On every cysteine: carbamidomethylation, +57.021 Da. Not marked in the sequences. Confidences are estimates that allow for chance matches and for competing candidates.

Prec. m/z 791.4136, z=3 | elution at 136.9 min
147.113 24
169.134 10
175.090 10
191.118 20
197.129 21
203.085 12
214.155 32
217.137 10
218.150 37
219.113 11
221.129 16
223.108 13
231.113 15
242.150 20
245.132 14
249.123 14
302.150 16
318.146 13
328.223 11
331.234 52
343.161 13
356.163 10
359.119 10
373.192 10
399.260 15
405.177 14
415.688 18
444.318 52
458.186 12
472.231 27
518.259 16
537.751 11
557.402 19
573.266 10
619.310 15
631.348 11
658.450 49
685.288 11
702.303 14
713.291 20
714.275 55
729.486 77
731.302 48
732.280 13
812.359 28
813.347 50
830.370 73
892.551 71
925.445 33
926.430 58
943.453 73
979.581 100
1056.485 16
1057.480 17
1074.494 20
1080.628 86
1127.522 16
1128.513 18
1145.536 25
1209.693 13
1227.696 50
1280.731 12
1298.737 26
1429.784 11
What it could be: {"QLMDNEVLMAFTSYATIILAK": "99%"}
Chemical formula: C107H174N24O32S2
Monoisotopic mass: 2371.2167 Da
Mass error: +0.9 ppm
Bonds covered: 17 of 20
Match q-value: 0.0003
From protein: Microsomal glutathione S-transferase 1 (Mgst1, P08011)
Protein positions: 6-26
Labelled peaks:
ion	m/z
y1	147.113
MA-CO internal	175.090
AF-CO internal	191.118
MA internal	203.085
a2	214.155
LM-CO internal	217.137
y2	218.150
AF internal	219.113
FT-CO internal	221.129
FT-H2O internal	231.113
b2	242.150
LM internal	245.132
FT internal	249.123
TII internal	328.223
y3	331.234
NEV internal	343.161
b3-NH3	356.163
DNE internal	359.119
b3	373.192
ATII internal	399.260
y4	444.318
DNEV internal	458.186
y5	557.402
y6	658.450
b6-H2O	713.291
b6-NH3	714.275
y7	729.486
b6	731.302
b7-H2O	812.359
b7-NH3	813.347
b7	830.370
y8	892.551
b8-H2O	925.445
b8-NH3	926.430
b8	943.453
y9	979.581
b9-H2O	1056.485
b9-H2O 13C	1057.480
b9	1074.494
y10	1080.628
b10-H2O	1127.522
b10-NH3	1128.513
b10	1145.536
y11-H2O	1209.693
y11	1227.696
y12-H2O	1280.731
y12	1298.737
y13	1429.784

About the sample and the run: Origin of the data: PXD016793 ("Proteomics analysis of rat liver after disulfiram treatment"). Source species: Rattus norvegicus. Sample conditions: strain: Sprague-Dawley; material: liver; treatment: disulfiram; dose: 100 mg/kg body weight; medium: standard diet; time: 12 weeks. The peptides come from proteins digested with trypsin. For these measurements the instrument was Q Exactive and fragmentation was done by HCD.